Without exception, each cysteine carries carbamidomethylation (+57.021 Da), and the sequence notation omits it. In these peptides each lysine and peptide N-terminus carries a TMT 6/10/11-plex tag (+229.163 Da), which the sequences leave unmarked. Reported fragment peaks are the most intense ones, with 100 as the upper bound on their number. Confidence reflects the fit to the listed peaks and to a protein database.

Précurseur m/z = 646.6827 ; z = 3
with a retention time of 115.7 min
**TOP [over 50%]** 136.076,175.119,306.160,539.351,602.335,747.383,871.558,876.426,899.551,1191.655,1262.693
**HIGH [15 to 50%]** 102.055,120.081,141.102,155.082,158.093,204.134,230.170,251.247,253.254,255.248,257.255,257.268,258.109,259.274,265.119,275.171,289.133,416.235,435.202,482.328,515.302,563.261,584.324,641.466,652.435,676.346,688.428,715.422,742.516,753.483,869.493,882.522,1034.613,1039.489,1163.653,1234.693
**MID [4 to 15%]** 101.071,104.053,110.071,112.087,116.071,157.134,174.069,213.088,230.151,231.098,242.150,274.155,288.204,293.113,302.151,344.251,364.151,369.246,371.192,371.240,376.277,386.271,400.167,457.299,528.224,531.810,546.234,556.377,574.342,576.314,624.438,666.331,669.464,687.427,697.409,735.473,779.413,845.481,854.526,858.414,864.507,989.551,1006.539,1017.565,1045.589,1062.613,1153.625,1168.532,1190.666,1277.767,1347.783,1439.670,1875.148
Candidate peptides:
  RLGLTEYEAIQEMR (prob. 0.99)
Formula: C81[13C]4H141N22[15N]O26S
Source protein: Creatine kinase (MGAL_10B039074, A0A8B6G3F1)
Residues: 326-339
Taxon: Mytilus galloprovincialis
Observed mass: 1937.026 Da
Order taken from the database: L2-G3
Fragment ions: 1191.66 (b(8)); 136.08 (imm. Y); 899.55 (b(6)); 747.38 (y(6)); 871.56 (a(6)); 876.43 (y(7)); 306.16 (y(2)); 539.35 (b(3)-NH3); 175.12 (y(1)); 1262.69 (b(9)); 230.17 (cleaved tag); 563.26 (y(4)); 641.47 (a(4)); 676.35 (y(5)); 1039.49 (y(8)); 1034.61 (a(7)); 652.44 (b(4)-NH3); 1234.69 (a(9)); 102.06 (imm. E); 882.52 (b(6)-NH3); 158.09 (y(1)-NH3); 289.13 (y(2)-NH3); 753.48 (b(5)-NH3); 265.12 (internal EY-CO); 435.20 (y(3)); 258.11 (internal QE); 482.33 (b(2)-NH3); 546.23 (y(4)-NH3); 386.27 (b(1)); 1168.53 (y(9)); 101.07 (imm. Q); 293.11 (internal EY); 104.05 (imm. M); 531.81 (b(7)^2); 242.15 (internal IQ); 556.38 (b(3)); 1062.61 (b(7)); 858.41 (y(7)-H2O); 231.10 (internal TE); 364.15 (internal YEA); 669.46 (b(4)); 112.09 (imm. R-NH3); 213.09 (internal TE-H2O); 1045.59 (b(7)-NH3); 371.19 (internal IQE)

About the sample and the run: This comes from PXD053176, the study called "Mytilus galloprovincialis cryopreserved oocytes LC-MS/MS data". The sample was prepared from Mytilus galloprovincialis. The peptides result from digestion with trypsin. Source instrument: LTQ Orbitrap Elite.